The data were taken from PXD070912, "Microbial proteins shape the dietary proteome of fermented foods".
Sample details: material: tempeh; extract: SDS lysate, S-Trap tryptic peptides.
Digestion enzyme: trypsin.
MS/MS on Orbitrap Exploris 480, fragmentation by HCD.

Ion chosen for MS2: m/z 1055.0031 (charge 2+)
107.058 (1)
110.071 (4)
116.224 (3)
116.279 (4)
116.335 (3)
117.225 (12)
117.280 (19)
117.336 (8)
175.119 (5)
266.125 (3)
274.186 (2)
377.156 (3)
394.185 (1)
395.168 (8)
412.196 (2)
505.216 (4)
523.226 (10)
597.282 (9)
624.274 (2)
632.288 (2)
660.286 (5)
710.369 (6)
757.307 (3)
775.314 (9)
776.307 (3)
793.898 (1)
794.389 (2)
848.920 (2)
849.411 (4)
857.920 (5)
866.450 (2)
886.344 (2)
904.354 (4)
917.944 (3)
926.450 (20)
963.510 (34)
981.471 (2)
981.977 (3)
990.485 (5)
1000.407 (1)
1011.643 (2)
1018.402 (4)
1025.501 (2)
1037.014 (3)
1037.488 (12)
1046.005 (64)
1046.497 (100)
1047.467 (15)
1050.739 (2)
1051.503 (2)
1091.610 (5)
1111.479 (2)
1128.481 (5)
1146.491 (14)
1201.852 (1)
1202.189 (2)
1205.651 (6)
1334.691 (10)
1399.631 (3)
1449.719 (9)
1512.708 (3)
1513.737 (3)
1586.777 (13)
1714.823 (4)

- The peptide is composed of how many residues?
  Length: 18 residues.

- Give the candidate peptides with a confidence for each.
  1. EQHQHDENKPGVIGSMFR | very strong, 99%

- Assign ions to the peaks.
  175.12 is y(1), 597.28 is y(5), 710.37 is y(6), 866.45 is y(8), 963.51 is y(9), 1091.61 is y(10), 1205.65 is y(11), 1334.69 is y(12), 1449.72 is y(13), 1586.78 is y(14), 793.90 is y(14)²⁺, 1714.82 is y(15), 857.92 is y(15)²⁺, 926.45 is y(16)²⁺, 990.49 is y(17)²⁺, 395.17 is b(3), 523.23 is b(4), 660.29 is b(5), 775.31 is b(6), 904.35 is b(7), 1018.40 is b(8), 1146.49 is b(9), 1399.63 is b(12), 1512.71 is b(13), 848.92 is y(15)-H2O²⁺, 849.41 is y(15)-NH3²⁺, 917.94 is y(16)-NH3²⁺, 981.47 is y(17)-H2O²⁺, 981.98 is y(17)-NH3²⁺, 377.16 is b(3)-H2O, 505.22 is b(4)-H2O, 757.31 is b(6)-H2O, 886.34 is b(7)-H2O, 1128.48 is b(9)-H2O, 632.29 is a(5), 1046.01 is precursor-H2O²⁺, 1046.50 is precursor-NH3²⁺, 266.13 is internal-QH, 394.19 is internal-QHQ, 110.07 is H immonium

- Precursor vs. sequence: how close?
  The error is +2.8 ppm, given a calculated m/z of 1055.0002.

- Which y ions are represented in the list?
  y1, y5, y6, y8, y9, y10, y11, y12, y13, y14, y15, y16 and y17.

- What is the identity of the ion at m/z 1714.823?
  Ion: y(15). m/z: 1714.823. Corresponds to the last 15 residues (QHDENKPGVIGSMFR), charge 1+.

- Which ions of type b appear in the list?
  b3, b4, b5, b6, b7, b8, b9, b12 and b13.